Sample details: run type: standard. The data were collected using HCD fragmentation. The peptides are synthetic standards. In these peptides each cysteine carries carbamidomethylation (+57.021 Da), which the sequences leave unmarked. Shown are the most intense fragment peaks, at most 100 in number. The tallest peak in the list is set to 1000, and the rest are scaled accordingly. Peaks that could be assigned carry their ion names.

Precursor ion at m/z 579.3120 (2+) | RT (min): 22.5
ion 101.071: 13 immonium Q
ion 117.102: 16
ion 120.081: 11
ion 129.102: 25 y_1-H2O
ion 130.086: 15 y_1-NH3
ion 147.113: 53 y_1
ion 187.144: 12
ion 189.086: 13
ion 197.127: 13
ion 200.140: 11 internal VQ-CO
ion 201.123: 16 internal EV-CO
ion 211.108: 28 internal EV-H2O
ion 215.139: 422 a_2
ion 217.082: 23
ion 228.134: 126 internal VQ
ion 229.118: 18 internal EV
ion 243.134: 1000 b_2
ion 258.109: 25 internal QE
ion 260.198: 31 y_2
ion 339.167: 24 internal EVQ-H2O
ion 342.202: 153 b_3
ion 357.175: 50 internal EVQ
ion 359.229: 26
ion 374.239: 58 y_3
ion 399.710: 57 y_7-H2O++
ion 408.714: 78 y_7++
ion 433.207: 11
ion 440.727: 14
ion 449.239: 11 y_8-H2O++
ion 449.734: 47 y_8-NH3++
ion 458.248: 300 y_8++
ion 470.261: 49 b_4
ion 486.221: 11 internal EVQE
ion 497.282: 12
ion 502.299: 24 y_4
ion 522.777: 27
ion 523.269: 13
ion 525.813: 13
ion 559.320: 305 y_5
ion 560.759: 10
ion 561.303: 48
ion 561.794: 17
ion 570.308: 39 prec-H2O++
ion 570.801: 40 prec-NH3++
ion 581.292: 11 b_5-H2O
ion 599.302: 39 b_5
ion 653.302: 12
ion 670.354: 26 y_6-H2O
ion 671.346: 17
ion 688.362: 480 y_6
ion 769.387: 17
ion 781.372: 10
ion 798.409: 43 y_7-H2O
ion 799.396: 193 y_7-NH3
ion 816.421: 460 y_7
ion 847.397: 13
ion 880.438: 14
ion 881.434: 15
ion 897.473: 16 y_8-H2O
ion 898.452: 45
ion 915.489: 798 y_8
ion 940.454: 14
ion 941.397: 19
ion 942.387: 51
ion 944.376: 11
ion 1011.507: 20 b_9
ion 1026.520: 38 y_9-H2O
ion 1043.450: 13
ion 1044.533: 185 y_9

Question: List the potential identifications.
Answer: IEVQEGQNLK 99%

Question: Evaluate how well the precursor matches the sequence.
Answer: The theoretical value, m/z 579.3117, yields a relative error of +0.6 ppm.

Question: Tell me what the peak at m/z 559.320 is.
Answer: The peak at m/z 559.320 belongs to y_5, i.e. the last 5 residues (GQNLK), charge 1+.

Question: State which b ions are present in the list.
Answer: b2, b3, b4, b5 and b9.